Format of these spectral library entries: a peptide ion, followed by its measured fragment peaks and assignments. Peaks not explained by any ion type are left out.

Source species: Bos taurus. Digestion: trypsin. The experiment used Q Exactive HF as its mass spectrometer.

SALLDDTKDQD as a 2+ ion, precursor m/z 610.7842
86.097 / 100 "Imm-L/I"
131.081 / 15 "a2"
159.076 / 35 "b2"
272.160 / 65 "b3"
345.177 / 5 "int. DTK"
505.224 / 12 "y4"
606.271 / 16 "y5"
703.292 / 9 "y6-H2O"
721.298 / 11 "y6"
818.307 / 5 "y7-H2O"
819.301 / 8 "y7-NH3"
836.322 / 36 "y7"
949.397 / 21 "y8"
How sure: 0.99

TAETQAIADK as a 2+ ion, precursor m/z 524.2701
74.061 / 15 "a1"
84.081 / 19 "Imm-K-NH3"
101.071 / 10 "Imm-Q"
102.055 / 17 "Imm-E"
129.102 / 11 "y1-H2O"
130.087 / 11 "y1-NH3"
145.097 / 100 "a2"
147.114 / 19 "y1"
173.093 / 65 "b2"
302.134 / 12 "b3"
333.177 / 17 "y3"
446.259 / 15 "y4"
517.299 / 10 "y5"
746.404 / 12 "y7"
875.445 / 23 "y8"
How sure: 0.99